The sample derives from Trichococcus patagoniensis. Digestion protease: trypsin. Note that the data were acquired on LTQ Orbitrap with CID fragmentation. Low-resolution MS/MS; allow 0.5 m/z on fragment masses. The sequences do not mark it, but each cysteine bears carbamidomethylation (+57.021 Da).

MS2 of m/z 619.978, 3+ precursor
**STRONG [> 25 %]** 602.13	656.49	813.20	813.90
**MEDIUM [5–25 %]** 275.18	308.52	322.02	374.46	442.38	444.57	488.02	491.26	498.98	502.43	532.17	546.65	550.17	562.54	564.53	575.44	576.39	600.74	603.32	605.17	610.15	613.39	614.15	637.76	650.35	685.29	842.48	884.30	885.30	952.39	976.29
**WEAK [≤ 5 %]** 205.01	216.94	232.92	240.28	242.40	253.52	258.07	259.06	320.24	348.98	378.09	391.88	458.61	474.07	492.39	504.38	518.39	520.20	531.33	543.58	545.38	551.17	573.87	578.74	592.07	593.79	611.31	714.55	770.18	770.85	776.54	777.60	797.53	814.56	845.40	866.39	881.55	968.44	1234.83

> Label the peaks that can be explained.
613.39 y10++, 813.20 y14++, 976.29 b9, 842.48 b15++, 605.17 a6 or y10-NH3++, 614.15 precursor-H2O+++

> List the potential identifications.
TMAELSDVEKNQISHR
Conf.: 0.95

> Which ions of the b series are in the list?
b9 and b15.

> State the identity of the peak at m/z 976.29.
m/z 976.29 is b9: the first 9 residues (TMAELSDVE), charge 1+.

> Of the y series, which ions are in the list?
y10 and y14.

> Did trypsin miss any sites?
1: after K10.